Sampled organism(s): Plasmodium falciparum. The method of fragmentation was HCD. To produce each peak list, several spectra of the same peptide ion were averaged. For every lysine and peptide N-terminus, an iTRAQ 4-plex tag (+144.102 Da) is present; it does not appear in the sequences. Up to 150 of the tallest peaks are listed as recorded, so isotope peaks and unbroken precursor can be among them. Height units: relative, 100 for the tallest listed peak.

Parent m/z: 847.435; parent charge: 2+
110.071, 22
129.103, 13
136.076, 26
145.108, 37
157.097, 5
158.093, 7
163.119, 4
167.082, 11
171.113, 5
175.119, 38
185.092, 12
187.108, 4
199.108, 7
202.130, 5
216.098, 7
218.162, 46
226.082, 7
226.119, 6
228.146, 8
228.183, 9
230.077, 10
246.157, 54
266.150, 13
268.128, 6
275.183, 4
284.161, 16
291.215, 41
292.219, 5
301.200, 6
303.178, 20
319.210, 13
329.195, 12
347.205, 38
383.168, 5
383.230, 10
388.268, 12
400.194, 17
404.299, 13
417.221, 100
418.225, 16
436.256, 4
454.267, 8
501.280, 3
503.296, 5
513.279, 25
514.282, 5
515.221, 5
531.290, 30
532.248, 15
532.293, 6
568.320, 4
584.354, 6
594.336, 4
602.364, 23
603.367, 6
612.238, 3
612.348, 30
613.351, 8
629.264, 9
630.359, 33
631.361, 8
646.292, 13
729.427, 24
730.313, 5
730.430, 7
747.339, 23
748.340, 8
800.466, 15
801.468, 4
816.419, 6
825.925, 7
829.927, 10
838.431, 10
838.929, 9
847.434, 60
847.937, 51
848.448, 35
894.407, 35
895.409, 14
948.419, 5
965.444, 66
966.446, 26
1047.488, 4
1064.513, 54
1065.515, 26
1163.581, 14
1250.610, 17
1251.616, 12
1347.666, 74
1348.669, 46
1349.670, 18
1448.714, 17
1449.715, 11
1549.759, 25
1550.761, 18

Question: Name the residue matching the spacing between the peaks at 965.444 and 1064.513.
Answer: Here the gap is 99.069, a match for valine (V) with its residue mass of 99.068.

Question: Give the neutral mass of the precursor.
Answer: The neutral mass is 1692.855 Da, from (m/z − 1.00728) × 2.

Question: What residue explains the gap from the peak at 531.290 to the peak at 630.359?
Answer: A residue mass of 99.068, that of valine (V), matches the observed gap of 99.069.

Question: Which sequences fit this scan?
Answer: TTPSVVAFTNDNQR
Confidence: 0.99

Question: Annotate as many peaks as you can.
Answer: 175.119 y1, 303.178 y2, 417.221 y3, 532.248 y4, 646.292 y5, 747.339 y6, 894.407 y7, 965.444 y8, 1064.513 y9, 1163.581 y10, 1250.610 y11, 1347.666 y12, 1448.714 y13, 246.157 b1, 347.205 b2, 531.290 b4, 630.359 b5, 729.427 b6, 800.466 b7, 158.093 y1-17, 400.194 y3-17, 515.221 y4-17, 629.264 y5-17, 730.313 y6-17, 948.419 y8-17, 1047.488 y9-17, 329.195 b2-18, 513.279 b4-18, 612.348 b5-18, 218.162 a1, 319.210 a2, 503.296 a4, 602.364 a5, 838.431 precursor-18^2+, 847.434 precursor^2+, 157.097 int. PS-28, 167.082 int. PS-18, 171.113 int. VA, 185.092 int. PS, 187.108 int. SV, 199.108 int. TP, 216.098 int. TN, 230.077 int. ND, 266.150 int. PSV-18, 284.161 int. PSV, 383.230 int. PSVV, 454.267 int. PSVVA, 145.108 cleaved tag, 418.225 y3 isotope, 514.282 b4-18 isotope, 532.293 b4 isotope, 603.367 a5 isotope, 613.351 b5-18 isotope, 631.361 b5 isotope, 730.430 b6 isotope, 748.340 y6 isotope, 801.468 b7 isotope, 838.929 precursor-18^2+ isotope, 847.937 precursor^2+ isotope, 848.448 precursor^2+ 2nd isotope, 895.409 y7 isotope, 966.446 y8 isotope, 1065.515 y9 isotope, 1251.616 y11 isotope, 1348.669 y12 isotope, 1349.670 y12 2nd isotope, 1449.715 y13 isotope

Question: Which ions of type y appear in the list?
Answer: y1, y2, y3, y4, y5, y6, y7, y8, y9, y10, y11, y12 and y13.

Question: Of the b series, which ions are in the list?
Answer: b1, b2, b4, b5, b6 and b7.